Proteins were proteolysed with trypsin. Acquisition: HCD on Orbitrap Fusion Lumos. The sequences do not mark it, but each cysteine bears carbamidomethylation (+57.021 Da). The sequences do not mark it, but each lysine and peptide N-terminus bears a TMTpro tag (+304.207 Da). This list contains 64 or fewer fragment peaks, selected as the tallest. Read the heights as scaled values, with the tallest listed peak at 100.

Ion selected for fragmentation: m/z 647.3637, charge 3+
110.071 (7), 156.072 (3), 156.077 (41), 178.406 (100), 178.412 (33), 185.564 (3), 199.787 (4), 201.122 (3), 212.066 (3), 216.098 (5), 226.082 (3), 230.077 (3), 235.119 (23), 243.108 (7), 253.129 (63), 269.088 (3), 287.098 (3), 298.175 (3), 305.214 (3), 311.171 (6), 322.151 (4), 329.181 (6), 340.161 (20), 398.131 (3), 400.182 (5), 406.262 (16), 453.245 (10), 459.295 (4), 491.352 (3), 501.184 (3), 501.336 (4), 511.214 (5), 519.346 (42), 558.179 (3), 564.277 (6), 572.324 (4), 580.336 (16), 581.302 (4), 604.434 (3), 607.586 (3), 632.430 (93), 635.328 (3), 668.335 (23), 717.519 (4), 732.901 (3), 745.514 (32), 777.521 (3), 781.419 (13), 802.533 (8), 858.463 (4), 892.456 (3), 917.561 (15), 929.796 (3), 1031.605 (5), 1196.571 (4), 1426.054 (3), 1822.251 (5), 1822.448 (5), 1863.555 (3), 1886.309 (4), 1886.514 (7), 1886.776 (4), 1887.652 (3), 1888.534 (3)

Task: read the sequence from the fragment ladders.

A precursor at m/z 647.3637 with charge 3+ means a neutral mass of 1939.069 Da.

We read the y series from the C-terminus, starting from water plus a proton (19.018):
y1 156.077: +137.059 = H
y2 253.129: +97.052 = P
y3 340.161: +87.032 = S
y4 453.245: +113.084 = L/I
y5 581.302: +128.057 = Q
y6 668.335: +87.033 = S
y7 781.419: +113.084 = L/I
From the final y ion to the whole peptide (MH+): 1158.66 = a gap of unknown composition

b ions read from the N-terminal end; the starting point is a proton (1.007):
b1 406.262: +405.255 = T with the terminal +304.21
b2 519.346: +113.084 = L/I
b3 632.430: +113.084 = L/I
b4 745.514: +113.084 = L/I
b5 802.533: +57.019 = G
b6 917.561: +115.028 = D
b7 1031.605: +114.044 = N

From b 1031.605, y 781.419 and the neutral mass: 128.06 = Q

We match the spectrum to TLLLGDNQLSQLSPH, calculated mass 1939.070 Da. The mass differences alone cannot distinguish L from I.

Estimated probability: 0.99
Interpreted peaks:
| m/z | ion |
|---|---|
| 632.430 | b3 |
| 253.129 | y2 |
| 519.346 | b2 |
| 156.077 | y1 |
| 745.514 | b4 |
| 668.335 | y6 |
| 235.119 | y2-H2O |
| 340.161 | y3 |
| 406.262 | b1 |
| 917.561 | b6 |
| 781.419 | y7 |
| 453.245 | y4 |
| 802.533 | b5 |
| 110.071 | H immonium |
| 243.108 | int. NQ |
| 329.181 | int. QLS |
| 564.277 | y5-NH3 |
| 311.171 | int. QLS-H2O |
| 1031.605 | b7 |
| 216.098 | int. SQ |
| 400.182 | int. LGDN |
| 501.336 | b2-H2O |
| 322.151 | y3-H2O |
| 717.519 | a4 |
| 581.302 | y5 |
| 201.122 | int. LS |
| 491.352 | a2 |
| 287.098 | int. GDN |
| 604.434 | a3 |
| 892.456 | y8-NH3 |
| 305.214 | cleaved tag |
| 298.175 | int. LSP |
| 230.077 | int. DN |